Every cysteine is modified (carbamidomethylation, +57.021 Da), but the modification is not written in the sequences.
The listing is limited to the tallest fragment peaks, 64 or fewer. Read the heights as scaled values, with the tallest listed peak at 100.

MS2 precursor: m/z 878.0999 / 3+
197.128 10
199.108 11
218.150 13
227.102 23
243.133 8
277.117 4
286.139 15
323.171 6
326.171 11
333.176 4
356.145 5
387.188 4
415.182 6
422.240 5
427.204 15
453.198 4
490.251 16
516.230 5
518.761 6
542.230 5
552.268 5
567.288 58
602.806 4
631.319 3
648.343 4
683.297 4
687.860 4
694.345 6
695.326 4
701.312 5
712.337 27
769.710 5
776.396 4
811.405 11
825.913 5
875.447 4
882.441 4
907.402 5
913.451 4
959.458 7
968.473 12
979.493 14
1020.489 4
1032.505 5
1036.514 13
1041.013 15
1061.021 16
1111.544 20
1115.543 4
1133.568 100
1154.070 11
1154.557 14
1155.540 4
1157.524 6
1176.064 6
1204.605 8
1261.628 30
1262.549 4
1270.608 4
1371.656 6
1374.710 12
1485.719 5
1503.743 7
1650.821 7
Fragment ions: y2 = 218.150, y3 = 333.176, y6 = 648.343, y7 = 776.396, y8 = 913.451, y10 = 1157.524, y11 = 1270.608, y12 = 1371.656, y18++ = 1041.013, y20++ = 1154.070, y20+++ = 769.710, b2 = 197.128, b3 = 326.171, b5 = 552.268, b8 = 907.402, b9 = 1020.489, b11 = 1261.628, y18-NH3++ = 1032.505, int(EPE) = 356.145, int(PEPE) = 453.198, int(PEPEEI) = 695.326
Potential peptides: {"VPEPEPEEIQLTLDEHQAMLDAK": "99%"}
Mods: none
Formula: C114H182N28O41S
Monoisotopic mass: 2631.2738 Da
Precursor error: +1.5 ppm
Cleavages seen: 13 of 22
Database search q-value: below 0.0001
Protein: Hyaluronan/mRNA-binding protein domain-containing protein (Esi_0378_0023, D7FZM3)
Organism: Ectocarpus siliculosus
Neutral mass: 2631.278 Da
Order taken from the database: V1-P2, P4-E5, P6-E8, Q10-L11, D14-E15, A18-L20, A22-K23

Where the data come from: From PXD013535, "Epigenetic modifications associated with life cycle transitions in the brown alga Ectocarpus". Sampled organism(s): Ectocarpus siliculosus. Recorded for this sample: strain: Ec32; material: histones from isolated nuclei; extract: acid-extracted histones, SDS-PAGE gel band, protease digest. Protein cleavage by trypsin. The mass spectrometer used was Q Exactive HF-X, with HCD as the fragmentation method.